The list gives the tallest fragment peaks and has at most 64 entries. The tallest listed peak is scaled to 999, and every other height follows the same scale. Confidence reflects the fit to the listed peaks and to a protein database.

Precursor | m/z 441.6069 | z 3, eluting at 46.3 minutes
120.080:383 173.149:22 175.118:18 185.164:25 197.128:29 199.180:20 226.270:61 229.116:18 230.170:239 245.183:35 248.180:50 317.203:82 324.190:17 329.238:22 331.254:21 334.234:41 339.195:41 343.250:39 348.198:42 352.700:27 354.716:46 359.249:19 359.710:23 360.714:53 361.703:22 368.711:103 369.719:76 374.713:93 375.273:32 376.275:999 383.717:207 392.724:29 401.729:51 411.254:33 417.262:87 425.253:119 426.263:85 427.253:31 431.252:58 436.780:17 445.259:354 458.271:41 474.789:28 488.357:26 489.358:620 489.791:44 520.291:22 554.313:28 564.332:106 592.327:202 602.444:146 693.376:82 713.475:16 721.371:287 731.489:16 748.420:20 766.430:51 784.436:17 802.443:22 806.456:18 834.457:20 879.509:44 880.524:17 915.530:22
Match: (+229.16)-SQFEILK(+229.16)
ID confidence: possible, 50%
Also possible: (+229.16)-SQFELLK(+229.16) [possible, 50%]
Precursor neutral mass: 1321.799 Da
What each peak is (top candidate): 376.275 y1 +K(+229.16), 489.358 y2 +L, 245.183 y2 2+, 602.444 y3 +I, 731.489 y4 +E, 317.203 b1 +(+229.16)-S, 445.259 b2 +Q, 592.327 b3 +F, 721.371 b4 +E, 834.457 b5 +I, 359.249 y1-NH3, 713.475 y4-H2O, 427.253 b2-H2O, 417.262 a2, 564.332 a3, 693.376 a4, 806.456 a5, 120.080 immonium F, 230.170 intact tag

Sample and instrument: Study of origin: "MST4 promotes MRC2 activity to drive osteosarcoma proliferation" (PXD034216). Species sampled: Homo sapiens. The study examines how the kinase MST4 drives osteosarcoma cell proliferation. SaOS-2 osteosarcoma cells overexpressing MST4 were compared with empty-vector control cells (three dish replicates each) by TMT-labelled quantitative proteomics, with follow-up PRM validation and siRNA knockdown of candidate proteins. Conditions of this sample: strain: SaOS-2; material: osteosarcoma cells; tmt mix: MST4 overexpression and empty vector control, three replicates each. Digestion enzyme: trypsin. Instrument used: Orbitrap Fusion. Fragmentation used: HCD.